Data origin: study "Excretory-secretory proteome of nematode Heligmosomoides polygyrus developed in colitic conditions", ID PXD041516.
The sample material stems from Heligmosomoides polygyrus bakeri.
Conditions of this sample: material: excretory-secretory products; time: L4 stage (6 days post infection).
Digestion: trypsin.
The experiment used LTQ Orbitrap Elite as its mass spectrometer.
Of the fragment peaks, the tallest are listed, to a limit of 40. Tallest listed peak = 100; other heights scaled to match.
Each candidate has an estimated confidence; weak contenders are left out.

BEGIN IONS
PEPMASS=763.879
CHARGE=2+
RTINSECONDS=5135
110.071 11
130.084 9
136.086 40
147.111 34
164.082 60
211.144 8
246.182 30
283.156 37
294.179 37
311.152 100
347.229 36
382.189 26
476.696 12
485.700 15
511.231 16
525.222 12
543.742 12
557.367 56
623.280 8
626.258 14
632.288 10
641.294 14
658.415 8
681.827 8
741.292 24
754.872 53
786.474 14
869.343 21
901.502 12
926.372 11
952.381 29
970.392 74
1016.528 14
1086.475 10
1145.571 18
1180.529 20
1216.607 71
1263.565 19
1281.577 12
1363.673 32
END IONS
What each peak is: 147.111 -> y1 | 246.182 -> y2 | 347.229 -> y3 | 557.367 -> y5 | 658.415 -> y6 | 786.474 -> y7 | 901.502 -> y8 | 1016.528 -> y9 | 1145.571 -> y10 | 1216.607 -> y11 | 1363.673 -> y12 | 164.082 -> b1 | 311.152 -> b2 | 382.189 -> b3 | 511.231 -> b4 | 626.258 -> b5 | 741.292 -> b6 | 869.343 -> b7 | 970.392 -> b8 | 485.700 -> b8^2 | 1180.529 -> b10 | 1281.577 -> b11 | 641.294 -> b11^2 | 952.381 -> b8-H2O | 476.696 -> b8-H2O^2 | 525.222 -> b9-H2O^2 | 1263.565 -> b11-H2O | 632.288 -> b11-H2O^2 | 681.827 -> b12-H2O^2 | 136.086 -> a1 | 283.156 -> a2 | 754.872 -> prec-H2O^2 | 211.144 -> int PL | 110.071 -> immonium H
Match: (+26)-HFAEDDQTPLTVK
P(correct): 0.80
Could also be: something unlisted (0.20)
Precursor neutral mass: 1525.743 Da